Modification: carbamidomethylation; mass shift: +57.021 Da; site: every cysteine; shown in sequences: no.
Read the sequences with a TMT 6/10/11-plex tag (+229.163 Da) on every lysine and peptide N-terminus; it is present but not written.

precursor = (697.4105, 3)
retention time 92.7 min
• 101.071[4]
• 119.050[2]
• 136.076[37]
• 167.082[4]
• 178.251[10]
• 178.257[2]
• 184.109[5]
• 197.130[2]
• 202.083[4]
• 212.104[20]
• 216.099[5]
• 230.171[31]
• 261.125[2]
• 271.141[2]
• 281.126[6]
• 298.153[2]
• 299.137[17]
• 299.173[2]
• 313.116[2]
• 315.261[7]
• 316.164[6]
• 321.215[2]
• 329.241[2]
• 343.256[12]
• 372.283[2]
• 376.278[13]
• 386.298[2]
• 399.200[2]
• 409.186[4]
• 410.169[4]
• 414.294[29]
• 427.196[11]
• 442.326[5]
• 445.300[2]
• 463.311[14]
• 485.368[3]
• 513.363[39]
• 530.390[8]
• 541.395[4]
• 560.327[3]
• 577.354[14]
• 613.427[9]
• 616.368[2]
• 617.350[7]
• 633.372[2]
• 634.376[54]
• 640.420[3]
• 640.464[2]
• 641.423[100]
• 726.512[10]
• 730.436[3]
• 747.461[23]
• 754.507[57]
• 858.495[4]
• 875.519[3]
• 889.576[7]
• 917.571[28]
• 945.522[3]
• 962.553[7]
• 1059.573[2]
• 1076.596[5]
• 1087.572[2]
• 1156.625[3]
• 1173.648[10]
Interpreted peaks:
376.278	y1
463.311	y2
577.354	y3
634.376	y4
747.461	y5
875.519	y6
962.553	y7
1076.596	y8
1173.648	y9
343.256	b1
414.294	b2
513.363	b3
641.423	b4
754.507	b5
917.571	b6
445.300	y2-H2O
560.327	y3-NH3
616.368	y4-H2O
617.350	y4-NH3
730.436	y5-NH3
858.495	y6-NH3
945.522	y7-NH3
1059.573	y8-NH3
1156.625	y9-NH3
315.261	a1
386.298	a2
485.368	a3
613.427	a4
726.512	a5
889.576	a6
184.109	internal PN-CO
202.083	internal NS
212.104	internal PN
216.099	internal SQ
261.125	internal YP
281.126	internal PNS-H2O
299.137	internal PNS
299.173	internal AVQ
427.196	internal PNSQ
101.071	Q immonium
136.076	Y immonium
230.171	cleaved tag
Proposed peptides:
#1 IAVQIYPNSQLGNSK	0.99
Chemical formula: C88[13C]8H158N22[15N]2O27 | Calculated mass: 2089.1937 Da | Precursor error: +7.6 ppm | Explained intensity: 89% | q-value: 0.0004 | Measured neutral mass: 2089.210 Da

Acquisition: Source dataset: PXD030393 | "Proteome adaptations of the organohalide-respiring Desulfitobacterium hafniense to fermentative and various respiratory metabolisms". Material from Desulfitobacterium hafniense DCB-2 was analysed. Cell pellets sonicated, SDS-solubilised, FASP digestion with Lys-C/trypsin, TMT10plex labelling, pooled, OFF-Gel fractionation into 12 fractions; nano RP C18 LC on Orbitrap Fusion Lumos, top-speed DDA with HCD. Recorded for this sample: strain: DCB-2; material: cells; extract: OFF-Gel peptide fraction; fraction: 12. Protease used: trypsin. Mass spectrometer: Orbitrap Fusion Lumos. Fragmentation method: HCD.